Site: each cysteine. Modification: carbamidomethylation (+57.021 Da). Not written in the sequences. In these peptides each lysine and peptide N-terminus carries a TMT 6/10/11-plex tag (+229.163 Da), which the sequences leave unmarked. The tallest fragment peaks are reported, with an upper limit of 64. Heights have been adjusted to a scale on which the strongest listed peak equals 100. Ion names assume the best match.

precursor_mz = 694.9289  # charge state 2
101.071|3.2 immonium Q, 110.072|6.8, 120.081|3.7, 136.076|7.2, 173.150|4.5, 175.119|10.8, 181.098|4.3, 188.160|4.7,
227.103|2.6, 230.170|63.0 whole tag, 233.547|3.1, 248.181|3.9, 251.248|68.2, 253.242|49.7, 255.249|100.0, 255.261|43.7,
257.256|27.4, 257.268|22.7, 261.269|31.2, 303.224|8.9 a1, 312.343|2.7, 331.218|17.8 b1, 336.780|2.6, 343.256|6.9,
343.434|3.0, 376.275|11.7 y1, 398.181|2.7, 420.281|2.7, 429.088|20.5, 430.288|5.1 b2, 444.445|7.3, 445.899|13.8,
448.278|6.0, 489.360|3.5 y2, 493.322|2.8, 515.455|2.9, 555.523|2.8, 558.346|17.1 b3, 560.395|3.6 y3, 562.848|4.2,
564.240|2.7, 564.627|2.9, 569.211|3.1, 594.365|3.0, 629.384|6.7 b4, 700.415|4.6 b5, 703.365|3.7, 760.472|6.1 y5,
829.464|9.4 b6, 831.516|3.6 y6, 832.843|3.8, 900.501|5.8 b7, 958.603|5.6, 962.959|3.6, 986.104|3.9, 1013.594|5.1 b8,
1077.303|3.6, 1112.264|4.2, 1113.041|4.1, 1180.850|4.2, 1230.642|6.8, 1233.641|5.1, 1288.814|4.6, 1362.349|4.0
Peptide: TVQAAEALK - 99%
Share of listed intensity explained: 24% | Bond coverage: 8 of 8 | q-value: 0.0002 | Protein: Galactokinase (A0A3Q2GA27) | Stretches of unproven order: none

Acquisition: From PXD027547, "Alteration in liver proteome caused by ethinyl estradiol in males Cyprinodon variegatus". Species of origin: Cyprinodon variegatus. Recorded for this sample: run type: fraction series; material: liver; sex: male; TMT mix: 5 ethinyl estradiol 100 ng/L pools and 5 solvent control (DMSO) pools; time: 7 days exposure. The peptides come from proteins digested with trypsin. What were the spectra measured on? LTQ Orbitrap Elite.